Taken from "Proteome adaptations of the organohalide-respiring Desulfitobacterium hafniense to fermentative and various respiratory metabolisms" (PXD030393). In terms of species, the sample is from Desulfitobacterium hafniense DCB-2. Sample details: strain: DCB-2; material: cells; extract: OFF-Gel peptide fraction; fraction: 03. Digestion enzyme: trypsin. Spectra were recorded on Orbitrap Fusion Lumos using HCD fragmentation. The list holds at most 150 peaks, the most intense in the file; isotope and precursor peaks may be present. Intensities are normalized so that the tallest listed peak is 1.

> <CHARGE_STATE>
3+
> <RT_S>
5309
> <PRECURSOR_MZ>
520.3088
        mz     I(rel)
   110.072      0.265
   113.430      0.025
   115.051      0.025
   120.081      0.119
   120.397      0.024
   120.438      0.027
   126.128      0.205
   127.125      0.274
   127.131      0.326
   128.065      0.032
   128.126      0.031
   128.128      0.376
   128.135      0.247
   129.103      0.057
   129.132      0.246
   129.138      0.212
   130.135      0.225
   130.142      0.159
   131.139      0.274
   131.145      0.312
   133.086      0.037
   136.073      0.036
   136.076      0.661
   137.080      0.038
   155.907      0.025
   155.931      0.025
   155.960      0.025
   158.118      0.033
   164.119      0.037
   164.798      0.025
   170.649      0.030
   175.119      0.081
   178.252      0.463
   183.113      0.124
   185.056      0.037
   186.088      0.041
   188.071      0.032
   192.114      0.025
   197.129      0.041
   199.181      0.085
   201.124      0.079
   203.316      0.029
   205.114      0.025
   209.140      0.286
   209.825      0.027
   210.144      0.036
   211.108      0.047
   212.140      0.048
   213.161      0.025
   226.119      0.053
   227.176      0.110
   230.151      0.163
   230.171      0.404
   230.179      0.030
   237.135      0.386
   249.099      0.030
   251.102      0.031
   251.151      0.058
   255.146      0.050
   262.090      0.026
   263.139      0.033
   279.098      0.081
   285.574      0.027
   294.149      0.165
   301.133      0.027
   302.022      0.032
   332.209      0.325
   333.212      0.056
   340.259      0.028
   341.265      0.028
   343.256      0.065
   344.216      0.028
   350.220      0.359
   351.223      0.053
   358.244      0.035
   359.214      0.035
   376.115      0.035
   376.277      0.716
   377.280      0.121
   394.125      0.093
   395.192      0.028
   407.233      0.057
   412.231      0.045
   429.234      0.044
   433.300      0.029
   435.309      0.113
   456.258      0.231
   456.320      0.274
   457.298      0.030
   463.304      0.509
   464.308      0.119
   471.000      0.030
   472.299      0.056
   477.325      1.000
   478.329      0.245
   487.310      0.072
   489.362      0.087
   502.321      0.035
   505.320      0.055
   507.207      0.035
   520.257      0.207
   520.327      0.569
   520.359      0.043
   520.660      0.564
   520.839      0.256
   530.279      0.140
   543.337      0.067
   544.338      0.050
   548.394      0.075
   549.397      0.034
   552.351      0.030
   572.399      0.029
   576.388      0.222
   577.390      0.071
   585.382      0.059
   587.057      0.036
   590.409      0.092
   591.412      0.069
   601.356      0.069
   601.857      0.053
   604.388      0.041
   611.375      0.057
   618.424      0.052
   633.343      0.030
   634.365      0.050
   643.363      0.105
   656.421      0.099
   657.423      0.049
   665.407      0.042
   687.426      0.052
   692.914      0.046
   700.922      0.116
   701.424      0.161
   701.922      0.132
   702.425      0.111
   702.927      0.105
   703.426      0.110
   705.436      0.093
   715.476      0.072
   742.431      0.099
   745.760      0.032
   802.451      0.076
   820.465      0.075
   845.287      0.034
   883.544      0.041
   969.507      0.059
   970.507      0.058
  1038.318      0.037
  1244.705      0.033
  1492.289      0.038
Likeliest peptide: HVLIIYDDLTK[+229.1629] [firm, 99%]
Formula: C70[13C]4H120N15[15N]O20
Theoretical neutral mass: 1557.8969 Da
Error: +4.9 ppm
Matched intensity: 57%
Bond coverage: 9 of 10
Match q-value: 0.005
Source protein: ATP synthase subunit alpha (atpA, B8FZ36)
Order not fixed by the main ion series: H1-V2
Annotated peaks: 376.277 [y1]; 477.325 [y2]; 590.409 [y3]; 705.436 [y4]; 820.465 [y5]; 237.135 [b2]; 350.220 [b3]; 463.304 [b4]; 576.388 [b5]; 969.507 [b8]; 572.399 [y3-H2O]; 687.426 [y4-H2O]; 344.216 [y4-H2O^2]; 802.451 [y5-H2O]; 332.209 [b3-H2O]; 209.140 [a2]; 435.309 [a4]; 548.394 [a5]; 199.181 [LI-CO internal]; 213.161 [VL internal]; 227.176 [LI internal]; 251.102 [YD-CO internal]; 279.098 [YD internal]; 340.259 [LII internal]; 394.125 [YDD internal]; 507.207 [IYDD internal]; 110.072 [immonium H]; 136.076 [immonium Y]; 230.171 [cleaved tag]; 126.128 [tag reporter]; 127.125 [tag reporter]; 127.131 [tag reporter]; 128.126 [tag reporter]; 128.128 [tag reporter]; 128.135 [tag reporter]; 129.132 [tag reporter]; 129.138 [tag reporter]; 130.135 [tag reporter]; 130.142 [tag reporter]; 131.139 [tag reporter]; 131.145 [tag reporter]; 137.080 [immonium Y isotope]; 210.144 [a2 isotope]; 333.212 [b3-H2O isotope]; 351.223 [b3 isotope]; 377.280 [y1 isotope]; 464.308 [b4 isotope]; 478.329 [y2 isotope]; 549.397 [a5 isotope]; 577.390 [b5 isotope]; 591.412 [y3 isotope]; 970.507 [b8 isotope]